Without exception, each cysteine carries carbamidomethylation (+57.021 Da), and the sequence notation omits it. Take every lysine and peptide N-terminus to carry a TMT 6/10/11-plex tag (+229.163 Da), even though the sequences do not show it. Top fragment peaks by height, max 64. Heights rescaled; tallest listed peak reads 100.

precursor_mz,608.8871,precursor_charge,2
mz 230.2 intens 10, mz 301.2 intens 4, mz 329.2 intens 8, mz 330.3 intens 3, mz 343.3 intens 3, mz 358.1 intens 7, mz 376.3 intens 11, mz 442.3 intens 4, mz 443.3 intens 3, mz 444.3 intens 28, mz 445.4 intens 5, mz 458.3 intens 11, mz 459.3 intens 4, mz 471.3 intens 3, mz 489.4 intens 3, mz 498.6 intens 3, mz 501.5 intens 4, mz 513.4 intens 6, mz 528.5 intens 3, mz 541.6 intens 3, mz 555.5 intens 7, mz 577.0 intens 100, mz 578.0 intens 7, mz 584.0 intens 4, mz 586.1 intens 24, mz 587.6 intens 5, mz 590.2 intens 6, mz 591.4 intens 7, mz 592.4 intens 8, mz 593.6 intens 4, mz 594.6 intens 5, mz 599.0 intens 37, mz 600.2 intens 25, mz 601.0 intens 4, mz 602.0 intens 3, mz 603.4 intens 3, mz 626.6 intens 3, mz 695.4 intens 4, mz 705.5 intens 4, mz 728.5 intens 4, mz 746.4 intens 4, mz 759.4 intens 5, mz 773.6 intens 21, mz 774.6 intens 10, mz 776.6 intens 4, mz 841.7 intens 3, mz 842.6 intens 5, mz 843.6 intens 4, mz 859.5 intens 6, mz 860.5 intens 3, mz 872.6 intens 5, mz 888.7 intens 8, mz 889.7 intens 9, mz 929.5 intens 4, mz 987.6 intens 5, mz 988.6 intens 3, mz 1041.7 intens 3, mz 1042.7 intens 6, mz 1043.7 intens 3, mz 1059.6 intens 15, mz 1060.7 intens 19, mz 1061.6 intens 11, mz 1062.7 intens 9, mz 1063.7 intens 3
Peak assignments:
444.3,b2
773.6,y5
376.3,y1
774.6,y5 13C
888.7,y6
329.2,b1
445.4,b2 13C
301.2,a1
728.5,b5
489.4,y2
603.4,y3
841.7,b6
Assignment: VDGINLK, probability 99%
Mods: only the fixed ones; Calculated monoisotopic mass: 1215.7593 Da; Precursor mass error: +0.3 ppm; Share of listed intensity explained: 19%; Bond coverage: 5 of 6; Organism: Synechococcus elongatus; Neutral mass: 1215.760 Da

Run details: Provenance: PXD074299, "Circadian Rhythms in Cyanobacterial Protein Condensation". Sampled organism(s): Synechococcus elongatus PCC 7942 = FACHB-805. Recorded for this sample: strain: PCC 7942; time: dusk; extract: insoluble pellet fraction. Enzymatic digestion was performed using trypsin. Precursors were fragmented using CID; instrument: Orbitrap Fusion Lumos. The fragment scans are low resolution (about ±0.5 m/z).